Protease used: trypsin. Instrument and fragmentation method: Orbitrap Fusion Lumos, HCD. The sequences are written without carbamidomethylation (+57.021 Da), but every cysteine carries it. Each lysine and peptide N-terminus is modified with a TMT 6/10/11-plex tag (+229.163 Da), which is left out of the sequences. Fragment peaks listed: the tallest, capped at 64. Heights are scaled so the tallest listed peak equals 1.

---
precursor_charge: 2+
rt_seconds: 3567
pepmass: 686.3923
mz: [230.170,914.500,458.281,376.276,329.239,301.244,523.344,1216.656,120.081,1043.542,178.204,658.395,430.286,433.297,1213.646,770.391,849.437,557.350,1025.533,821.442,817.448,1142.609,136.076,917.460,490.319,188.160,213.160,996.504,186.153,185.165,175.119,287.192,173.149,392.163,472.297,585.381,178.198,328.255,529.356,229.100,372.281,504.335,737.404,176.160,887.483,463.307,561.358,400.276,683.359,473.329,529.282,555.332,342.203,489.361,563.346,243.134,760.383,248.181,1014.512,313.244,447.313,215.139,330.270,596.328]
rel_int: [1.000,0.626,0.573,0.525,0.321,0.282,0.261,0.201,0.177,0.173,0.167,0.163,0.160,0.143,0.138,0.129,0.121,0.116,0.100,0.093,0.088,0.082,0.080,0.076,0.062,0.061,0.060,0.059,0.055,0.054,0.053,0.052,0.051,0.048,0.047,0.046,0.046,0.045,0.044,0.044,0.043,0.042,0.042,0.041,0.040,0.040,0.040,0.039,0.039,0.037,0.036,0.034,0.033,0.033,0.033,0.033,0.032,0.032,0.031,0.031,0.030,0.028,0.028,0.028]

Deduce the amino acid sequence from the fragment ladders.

A neutral mass of 1370.770 Da follows from the precursor at m/z 686.3923 with charge 2+.

Take water plus a proton (19.018) as the start and read the y series from the C-terminus:
y1 376.276: +357.258 = K(+229.16)
y2 523.344: +147.068 = F
y4 817.448: +294.104 = a mass that would fit F + M(+15.99), or M + Y
y5 914.500: +97.052 = P
y6 1043.542: +129.042 = E
MH+ minus the last y ion: 328.24 = V with the terminal +229.16

We read the b series from the N-terminus, starting from a proton (1.007):
b1 329.239: +328.232 = V with the terminal +229.16
b2 458.281: +129.042 = E
b3 555.332: +97.051 = P
b5 849.437: +294.105 = a mass that would fit F + M(+15.99), or M + Y
b6 996.504: +147.067 = F
Delta (MH+ - H2O - last b): 357.26 = K(+229.16)

That gives VEP<294.105>FK; these steps do not settle the rest.

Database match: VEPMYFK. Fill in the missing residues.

294.105 = MY (calculated 294.104)
Calculated mass 1370.767 Da; observed 1370.770 Da.

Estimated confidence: good, 95%
Peak labels:
mz,ion
120.081,imm. F
136.076,imm. Y
229.100,int. PM
230.170,tag ion
301.244,a1
329.239,b1
376.276,y1
392.163,int. PMY
430.286,a2
458.281,b2
523.344,y2
555.332,b3
817.448,y4
821.442,a5
849.437,b5
914.500,y5
996.504,b6
1025.533,y6-H2O
1043.542,y6